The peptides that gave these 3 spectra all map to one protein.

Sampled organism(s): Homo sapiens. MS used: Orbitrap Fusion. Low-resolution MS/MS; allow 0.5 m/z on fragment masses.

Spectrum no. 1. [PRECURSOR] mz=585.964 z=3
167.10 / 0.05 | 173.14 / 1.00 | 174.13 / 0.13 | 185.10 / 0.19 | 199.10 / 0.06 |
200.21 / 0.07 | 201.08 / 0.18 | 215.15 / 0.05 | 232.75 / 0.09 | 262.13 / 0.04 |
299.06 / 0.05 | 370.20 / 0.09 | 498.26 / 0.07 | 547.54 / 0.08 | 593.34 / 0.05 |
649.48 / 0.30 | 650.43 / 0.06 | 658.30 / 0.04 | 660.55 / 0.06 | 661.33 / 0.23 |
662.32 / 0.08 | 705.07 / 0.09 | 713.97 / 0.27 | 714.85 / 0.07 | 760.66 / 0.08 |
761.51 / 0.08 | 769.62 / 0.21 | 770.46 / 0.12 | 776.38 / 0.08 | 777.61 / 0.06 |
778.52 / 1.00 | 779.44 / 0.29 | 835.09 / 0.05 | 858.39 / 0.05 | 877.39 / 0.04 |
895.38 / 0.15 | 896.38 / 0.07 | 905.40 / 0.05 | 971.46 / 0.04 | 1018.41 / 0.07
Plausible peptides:
  SLEELR(+10.01)LEDYQANR(+10.01) (prob. 99%)
Peak identities:
167.10 / 0.05 <y1-H2O> | 173.14 / 1.00 <a2> | 174.13 / 0.13 <none> | 185.10 / 0.19 <y1> | 199.10 / 0.06 <none> |
200.21 / 0.07 <none> | 201.08 / 0.18 <b2> | 215.15 / 0.05 <none> | 232.75 / 0.09 <none> | 262.13 / 0.04 <none> |
299.06 / 0.05 <y2> | 370.20 / 0.09 <y3> | 498.26 / 0.07 <y4> | 547.54 / 0.08 <none> | 593.34 / 0.05 <none> |
649.48 / 0.30 <y10++> | 650.43 / 0.06 <none> | 658.30 / 0.04 <none> | 660.55 / 0.06 <none> | 661.33 / 0.23 <y5> |
662.32 / 0.08 <y5 M+1> | 705.07 / 0.09 <y11-H2O++> | 713.97 / 0.27 <y11++> | 714.85 / 0.07 <none> | 760.66 / 0.08 <none> |
761.51 / 0.08 <none> | 769.62 / 0.21 <y12-H2O++> | 770.46 / 0.12 <none> | 776.38 / 0.08 <y6> | 777.61 / 0.06 <none> |
778.52 / 1.00 <y12++> | 779.44 / 0.29 <none> | 835.09 / 0.05 <y13++> | 858.39 / 0.05 <none> | 877.39 / 0.04 <none> |
895.38 / 0.15 <none> | 896.38 / 0.07 <none> | 905.40 / 0.05 <y7> | 971.46 / 0.04 <none> | 1018.41 / 0.07 <y8>

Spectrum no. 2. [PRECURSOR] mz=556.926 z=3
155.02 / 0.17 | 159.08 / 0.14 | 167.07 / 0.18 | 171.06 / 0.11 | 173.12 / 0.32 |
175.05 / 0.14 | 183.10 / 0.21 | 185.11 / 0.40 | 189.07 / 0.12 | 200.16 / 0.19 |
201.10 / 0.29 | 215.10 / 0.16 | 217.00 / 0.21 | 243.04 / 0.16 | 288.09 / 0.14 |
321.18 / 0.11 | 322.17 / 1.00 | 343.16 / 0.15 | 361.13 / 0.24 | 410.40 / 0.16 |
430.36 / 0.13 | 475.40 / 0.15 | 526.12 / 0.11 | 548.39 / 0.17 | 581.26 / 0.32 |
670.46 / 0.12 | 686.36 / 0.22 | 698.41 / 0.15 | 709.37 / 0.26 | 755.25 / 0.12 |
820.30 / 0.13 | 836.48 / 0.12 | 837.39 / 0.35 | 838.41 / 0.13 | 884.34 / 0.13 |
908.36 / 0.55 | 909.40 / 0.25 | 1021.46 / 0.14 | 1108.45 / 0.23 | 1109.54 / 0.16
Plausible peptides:
  ISEAC(+57.02)SLAQQSGDHR(+10.01) (prob. 99%)
Peak identities:
155.02 / 0.17 <none> | 159.08 / 0.14 <none> | 167.07 / 0.18 <y1-H2O> | 171.06 / 0.11 <none> | 173.12 / 0.32 <a2> |
175.05 / 0.14 <none> | 183.10 / 0.21 <b2-H2O> | 185.11 / 0.40 <y1> | 189.07 / 0.12 <none> | 200.16 / 0.19 <none> |
201.10 / 0.29 <b2> | 215.10 / 0.16 <none> | 217.00 / 0.21 <none> | 243.04 / 0.16 <none> | 288.09 / 0.14 <none> |
321.18 / 0.11 <none> | 322.17 / 1.00 <y2> | 343.16 / 0.15 <none> | 361.13 / 0.24 <none> | 410.40 / 0.16 <y7-H2O++> |
430.36 / 0.13 <none> | 475.40 / 0.15 <none> | 526.12 / 0.11 <none> | 548.39 / 0.17 <none> | 581.26 / 0.32 <y5> |
670.46 / 0.12 <y12++> | 686.36 / 0.22 <none> | 698.41 / 0.15 <none> | 709.37 / 0.26 <y6> | 755.25 / 0.12 <none> |
820.30 / 0.13 <y7-NH3> | 836.48 / 0.12 <none> | 837.39 / 0.35 <y7> | 838.41 / 0.13 <y7 M+1> | 884.34 / 0.13 <none> |
908.36 / 0.55 <y8> | 909.40 / 0.25 <y8 M+1> | 1021.46 / 0.14 <y9> | 1108.45 / 0.23 <y10> | 1109.54 / 0.16 <y10 M+1>

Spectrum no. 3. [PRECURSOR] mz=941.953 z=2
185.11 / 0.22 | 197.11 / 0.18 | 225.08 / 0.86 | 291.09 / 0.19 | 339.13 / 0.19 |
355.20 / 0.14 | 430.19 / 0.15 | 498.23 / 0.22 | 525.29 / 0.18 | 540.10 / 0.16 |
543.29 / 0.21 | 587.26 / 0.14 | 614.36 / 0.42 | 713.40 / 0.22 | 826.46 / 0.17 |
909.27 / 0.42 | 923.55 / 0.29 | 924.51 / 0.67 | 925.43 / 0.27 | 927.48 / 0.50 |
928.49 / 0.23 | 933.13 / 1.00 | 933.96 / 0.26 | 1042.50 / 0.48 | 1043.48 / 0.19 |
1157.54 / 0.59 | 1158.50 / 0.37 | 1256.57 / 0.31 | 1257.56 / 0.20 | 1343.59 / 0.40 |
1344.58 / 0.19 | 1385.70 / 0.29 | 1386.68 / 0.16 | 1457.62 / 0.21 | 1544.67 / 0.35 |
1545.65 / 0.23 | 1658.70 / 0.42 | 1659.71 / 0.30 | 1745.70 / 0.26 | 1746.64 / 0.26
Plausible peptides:
  HSNSNSVDDTIVALNMR(+10.01) (prob. 99%)
Peak identities:
185.11 / 0.22 <y1> | 197.11 / 0.18 <a2> | 225.08 / 0.86 <b2> | 291.09 / 0.19 <none> | 339.13 / 0.19 <b3> |
355.20 / 0.14 <none> | 430.19 / 0.15 <y3> | 498.23 / 0.22 <none> | 525.29 / 0.18 <y4-H2O> | 540.10 / 0.16 <b5> |
543.29 / 0.21 <y4> | 587.26 / 0.14 <none> | 614.36 / 0.42 <y5> | 713.40 / 0.22 <y6> | 826.46 / 0.17 <y7> |
909.27 / 0.42 <none> | 923.55 / 0.29 <none> | 924.51 / 0.67 <none> | 925.43 / 0.27 <none> | 927.48 / 0.50 <y8> |
928.49 / 0.23 <y8 M+1> | 933.13 / 1.00 <prec-H2O++> | 933.96 / 0.26 <none> | 1042.50 / 0.48 <y9> | 1043.48 / 0.19 <y9 M+1> |
1157.54 / 0.59 <y10> | 1158.50 / 0.37 <y10 M+1> | 1256.57 / 0.31 <y11> | 1257.56 / 0.20 <y11 M+1> | 1343.59 / 0.40 <y12> |
1344.58 / 0.19 <y12 M+1> | 1385.70 / 0.29 <none> | 1386.68 / 0.16 <none> | 1457.62 / 0.21 <y13> | 1544.67 / 0.35 <y14> |
1545.65 / 0.23 <y14 M+1> | 1658.70 / 0.42 <y15> | 1659.71 / 0.30 <y15 M+1> | 1745.70 / 0.26 <y16> | 1746.64 / 0.26 <y16 M+1>

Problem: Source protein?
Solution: Nuclear pore complex protein Nup98-Nup96 (NUP98, P52948).